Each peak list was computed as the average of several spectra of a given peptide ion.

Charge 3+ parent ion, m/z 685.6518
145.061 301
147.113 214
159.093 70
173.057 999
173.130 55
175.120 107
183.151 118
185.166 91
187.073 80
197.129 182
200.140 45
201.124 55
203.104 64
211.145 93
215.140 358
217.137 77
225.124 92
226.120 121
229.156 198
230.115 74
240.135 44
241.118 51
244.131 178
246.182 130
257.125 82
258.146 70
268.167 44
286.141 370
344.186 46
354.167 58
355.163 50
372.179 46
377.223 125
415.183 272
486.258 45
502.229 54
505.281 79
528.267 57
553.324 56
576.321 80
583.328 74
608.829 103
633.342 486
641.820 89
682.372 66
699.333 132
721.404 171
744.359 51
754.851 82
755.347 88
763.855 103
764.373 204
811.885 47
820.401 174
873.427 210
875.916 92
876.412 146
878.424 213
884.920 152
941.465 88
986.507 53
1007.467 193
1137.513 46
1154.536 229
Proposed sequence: E[+43.9898]IELEDKFENMGAQMVK
Match probability: 50%
Also possible: EIE[+43.9898]LEDKFENMGAQMVK (confidence 25%); EIELE[+43.9898]DKFENMGAQMVK (confidence 25%)
Fragment ions (top candidate): 633.342 y6, 1154.536 y10, 147.113 y1, 878.424 y8, 229.156 y2-NH3, 1007.467 y9, 820.401 y14^2+, 884.920 y15^2+, 876.412 y15-NH3^2+, 699.333 y12^2+, 246.182 y2, 377.223 y3, 763.855 y13^2+, 875.916 y15-H2O^2+, 641.820 y11^2+, 755.347 y13-NH3^2+, 941.465 y16^2+, 257.125 internal-GAQ, 754.851 y13-H2O^2+, 576.321 y5, 505.281 y4, 354.167 internal-ELE-H2O, 811.885 y14-NH3^2+, 1137.513 y10-NH3, 372.179 internal-ELE, 486.258 internal-LEDK

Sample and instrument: Material from Escherichia coli was analysed. Fragmentation used: HCD.